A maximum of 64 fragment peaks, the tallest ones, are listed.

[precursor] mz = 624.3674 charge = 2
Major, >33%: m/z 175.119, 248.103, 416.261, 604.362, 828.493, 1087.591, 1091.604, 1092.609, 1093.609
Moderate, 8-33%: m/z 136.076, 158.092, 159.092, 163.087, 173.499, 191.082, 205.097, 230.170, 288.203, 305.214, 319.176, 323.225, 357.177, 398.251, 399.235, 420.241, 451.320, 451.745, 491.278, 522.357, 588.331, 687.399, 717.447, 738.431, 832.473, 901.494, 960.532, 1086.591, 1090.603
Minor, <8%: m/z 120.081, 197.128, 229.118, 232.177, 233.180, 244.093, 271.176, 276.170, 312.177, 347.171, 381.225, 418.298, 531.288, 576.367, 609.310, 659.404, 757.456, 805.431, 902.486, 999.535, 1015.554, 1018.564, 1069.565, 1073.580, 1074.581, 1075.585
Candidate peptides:
1. (tmtpro)-DALLDQIR: 0.99
Formula: C48[13C]7H95N13[15N]2O17
Calculated monoisotopic mass: 1246.7206 Da
Precursor mass error: -0.3 ppm
Observed mass: 1246.720 Da
Peak assignments: 416.261 = y3 | 828.493 = y7 | 175.119 = y1 | 604.362 = b3 | 420.241 = b1 | 832.473 = b5 | 491.278 = b2 | 158.092 = y1-17 | 717.447 = b4 | 305.214 = cleaved tag | 960.532 = b6 | 399.235 = y3-17 | 398.251 = y3-18 | 288.203 = y2 | 357.177 = internal LDQ | 271.176 = y2-17 | 244.093 = internal DQ | 531.288 = y4 | 229.118 = internal LD | 757.456 = y6 | 576.367 = a3

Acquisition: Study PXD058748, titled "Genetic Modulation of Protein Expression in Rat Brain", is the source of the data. The sample material stems from Rattus norvegicus. Sample details: material: whole brain. The digestion used trypsin. Spectra were recorded on Orbitrap Fusion using HCD fragmentation.